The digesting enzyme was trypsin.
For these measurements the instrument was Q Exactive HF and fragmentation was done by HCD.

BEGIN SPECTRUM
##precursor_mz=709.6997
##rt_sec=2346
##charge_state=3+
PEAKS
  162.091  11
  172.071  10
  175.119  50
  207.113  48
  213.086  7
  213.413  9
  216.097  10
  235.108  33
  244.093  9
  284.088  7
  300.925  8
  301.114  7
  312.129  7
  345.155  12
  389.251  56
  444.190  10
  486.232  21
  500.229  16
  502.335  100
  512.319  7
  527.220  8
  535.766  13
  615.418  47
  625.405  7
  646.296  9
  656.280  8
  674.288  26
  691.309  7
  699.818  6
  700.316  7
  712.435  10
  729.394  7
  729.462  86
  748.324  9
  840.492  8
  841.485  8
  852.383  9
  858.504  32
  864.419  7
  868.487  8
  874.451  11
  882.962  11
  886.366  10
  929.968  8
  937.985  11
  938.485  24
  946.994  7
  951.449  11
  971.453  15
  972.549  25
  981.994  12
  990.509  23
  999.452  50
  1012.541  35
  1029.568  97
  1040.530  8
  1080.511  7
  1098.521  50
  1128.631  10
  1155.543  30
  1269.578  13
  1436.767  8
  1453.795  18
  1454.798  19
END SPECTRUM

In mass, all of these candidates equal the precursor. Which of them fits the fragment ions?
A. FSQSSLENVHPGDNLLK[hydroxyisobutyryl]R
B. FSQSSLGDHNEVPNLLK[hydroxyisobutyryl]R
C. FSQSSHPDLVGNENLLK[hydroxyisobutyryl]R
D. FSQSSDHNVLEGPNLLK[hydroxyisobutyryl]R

C
b and y ion matches: 10 for A, 10 for B, 22 for C and 10 for D.

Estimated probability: 0.90
Fragment annotation:
ion	m/z
int. GN	172.071
y1	175.119
a2	207.113
int. PD	213.086
int. SQ	216.097
b2	235.108
int. NE	244.093
int. GNE	301.114
int. SSH	312.129
b3-18	345.155
y2	389.251
b9^2+	500.229
y3	502.335
y4	615.418
a6	646.296
b6-18	656.280
b6	674.288
b13-17^2+	691.309
b13^2+	699.818
b13^2+ iso1	700.316
y5-17	712.435
y5	729.462
b14-17^2+	748.324
y6-18	840.492
y6-17	841.485
y6	858.504
y15-17^2+	874.451
y15^2+	882.962
b8	886.366
y16-18^2+	937.985
y16-17^2+	938.485
y16^2+	946.994
a9	971.453
y7	972.549
y17-17^2+	981.994
y17^2+	990.509
b9	999.452
y8-17	1012.541
y8	1029.568
b10-18	1080.511
b10	1098.521
y9	1128.631
b11	1155.543
b12	1269.578
y12-17	1436.767
y12	1453.795
y12 iso1	1454.798